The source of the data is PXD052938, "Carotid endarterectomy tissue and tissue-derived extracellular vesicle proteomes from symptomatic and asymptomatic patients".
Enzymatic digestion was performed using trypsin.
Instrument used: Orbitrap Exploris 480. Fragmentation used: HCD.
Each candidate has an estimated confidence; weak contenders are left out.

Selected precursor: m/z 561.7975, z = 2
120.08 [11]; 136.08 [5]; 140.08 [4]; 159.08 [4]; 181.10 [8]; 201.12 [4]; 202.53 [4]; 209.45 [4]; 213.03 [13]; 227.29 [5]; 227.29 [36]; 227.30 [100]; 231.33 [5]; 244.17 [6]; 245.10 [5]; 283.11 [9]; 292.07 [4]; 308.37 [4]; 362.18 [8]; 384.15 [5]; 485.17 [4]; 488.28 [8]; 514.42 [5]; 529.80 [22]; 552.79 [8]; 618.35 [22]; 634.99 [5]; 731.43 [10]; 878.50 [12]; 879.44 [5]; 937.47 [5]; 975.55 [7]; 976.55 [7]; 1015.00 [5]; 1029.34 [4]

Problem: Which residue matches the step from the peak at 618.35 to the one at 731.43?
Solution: The residue matching the gap of 113.08 is leucine or isoleucine (L/I), residue mass 113.08.

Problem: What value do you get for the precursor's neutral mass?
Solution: 1121.580 Da, from (m/z − 1.00728) × 2.

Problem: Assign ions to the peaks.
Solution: y2 +PK (244.17) | y6 (618.35) | y7 +L (731.43) | y8 +F (878.50) | y9 +P (975.55) | y9²⁺ (488.28) | b2 +M[Oxidation]P (245.10) | b2-CH4SO (181.10) | precursor-CH4SO²⁺ (529.80) | precursor-H2O²⁺ (552.79) | F immonium (120.08) | y9 isotope (976.55)

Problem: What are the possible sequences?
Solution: M[Oxidation]PFLSISSPK
Posterior probability: 99%
Not ruled out: none

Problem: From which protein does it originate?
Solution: Neuroblast differentiation-associated protein AHNAK (AHNAK, Q09666), residues 3405 to 3414.

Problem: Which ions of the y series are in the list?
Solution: y2, y6, y7, y8 and y9.

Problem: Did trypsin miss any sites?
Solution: Zero.